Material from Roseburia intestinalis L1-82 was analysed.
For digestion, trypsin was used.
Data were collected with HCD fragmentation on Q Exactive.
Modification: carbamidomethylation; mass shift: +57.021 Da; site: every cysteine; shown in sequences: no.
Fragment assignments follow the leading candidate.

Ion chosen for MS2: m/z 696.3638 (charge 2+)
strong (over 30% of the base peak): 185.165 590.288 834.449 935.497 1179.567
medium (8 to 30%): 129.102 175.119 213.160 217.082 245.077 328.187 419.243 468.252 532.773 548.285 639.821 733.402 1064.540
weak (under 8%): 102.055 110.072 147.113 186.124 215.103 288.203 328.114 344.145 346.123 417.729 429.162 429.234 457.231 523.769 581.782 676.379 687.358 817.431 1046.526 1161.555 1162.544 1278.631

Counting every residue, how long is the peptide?
Number of residues: 12.

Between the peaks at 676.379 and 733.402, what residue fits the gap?
The interval measures 57.023 and matches glycine (G), residue mass 57.021.

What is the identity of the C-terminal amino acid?
Arginine [R].

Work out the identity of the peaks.
175.119 is y1, 288.203 is y2, 419.243 is y3, 548.285 is y4, 676.379 is y5, 733.402 is y6, 834.449 is y7, 417.729 is y7^2+, 935.497 is y8, 468.252 is y8^2+, 1064.540 is y9, 532.773 is y9^2+, 1179.567 is y10, 590.288 is y10^2+, 1278.631 is y11, 639.821 is y11^2+, 213.160 is b2, 328.187 is b3, 457.231 is b4, 817.431 is y7-NH3, 1046.526 is y9-H2O, 523.769 is y9-H2O^2+, 1161.555 is y10-H2O, 1162.544 is y10-NH3, 185.165 is a2, 429.234 is a4, 687.358 is precursor-H2O^2+, 186.124 is GK internal, 215.103 is VD internal, 217.082 is DE-CO internal, 245.077 is DE internal, 328.114 is DET-H2O internal, 344.145 is VDE internal, 346.123 is DET internal, 102.055 is immonium E

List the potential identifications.
LVDETTGKEMIR 99%

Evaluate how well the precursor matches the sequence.
With a calculated m/z of 696.3636, the error comes to +0.3 ppm.

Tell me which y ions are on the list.
y1, y2, y3, y4, y5, y6, y7, y8, y9, y10 and y11.

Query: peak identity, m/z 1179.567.
mz=1179.567; ion=y10; description=the last 10 residues (DETTGKEMIR), charge 1+